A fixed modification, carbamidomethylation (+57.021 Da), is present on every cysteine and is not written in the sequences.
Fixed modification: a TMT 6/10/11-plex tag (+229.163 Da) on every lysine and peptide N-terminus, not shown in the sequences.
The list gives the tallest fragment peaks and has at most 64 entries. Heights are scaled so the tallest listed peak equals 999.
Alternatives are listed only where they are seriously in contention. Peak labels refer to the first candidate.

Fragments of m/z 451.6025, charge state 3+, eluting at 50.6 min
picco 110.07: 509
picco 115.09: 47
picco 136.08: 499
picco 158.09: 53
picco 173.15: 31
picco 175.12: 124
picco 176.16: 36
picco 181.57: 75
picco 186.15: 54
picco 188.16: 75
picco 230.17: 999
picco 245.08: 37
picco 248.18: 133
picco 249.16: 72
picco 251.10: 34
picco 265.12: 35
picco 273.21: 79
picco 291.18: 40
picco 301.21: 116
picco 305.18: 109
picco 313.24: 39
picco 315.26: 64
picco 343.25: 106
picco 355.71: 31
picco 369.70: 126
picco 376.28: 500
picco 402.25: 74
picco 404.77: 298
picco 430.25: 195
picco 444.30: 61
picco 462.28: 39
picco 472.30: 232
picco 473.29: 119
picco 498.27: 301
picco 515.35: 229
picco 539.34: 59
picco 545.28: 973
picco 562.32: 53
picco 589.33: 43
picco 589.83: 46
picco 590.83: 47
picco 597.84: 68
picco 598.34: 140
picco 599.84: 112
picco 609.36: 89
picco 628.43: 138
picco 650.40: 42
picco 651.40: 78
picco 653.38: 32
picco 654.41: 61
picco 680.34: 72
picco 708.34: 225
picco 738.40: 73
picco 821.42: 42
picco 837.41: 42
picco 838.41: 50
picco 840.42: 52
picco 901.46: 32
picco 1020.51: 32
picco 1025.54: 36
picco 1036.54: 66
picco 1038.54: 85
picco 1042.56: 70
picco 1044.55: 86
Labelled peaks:
imm Y	136.08
cleaved tag	230.17
a1	273.21
b1	301.21
y1	376.28
a2	402.25
y4++	404.77
b2	430.25
y5++	462.28
y2-NH3	515.35
b3	545.28
y3-NH3	628.43
a4	680.34
b4	708.34
b5	821.42
Ranking:
#1 AEDYLRK (confidence 0.99)
Mods: only the fixed ones
Formula: C55[13C]8H103N13[15N]2O17
Monoisotopic mass: 1351.7865 Da
Error: -0.6 ppm
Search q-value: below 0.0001
Residues the ladder does not order: none

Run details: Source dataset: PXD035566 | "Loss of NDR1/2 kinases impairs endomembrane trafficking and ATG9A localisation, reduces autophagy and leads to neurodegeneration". Organism: Mus musculus. The sample: strain: C57BL/6J background; material: hippocampus; time: postnatal day 20; extract: total proteome (phospho-enrichment flow-through), high-pH reversed-phase fraction; tmt mix: 5 control and 5 Ndr1/2 double knockout hippocampi; fraction: high-pH fraction 4. Cleaved with trypsin. Run on Orbitrap Eclipse, fragmented with HCD.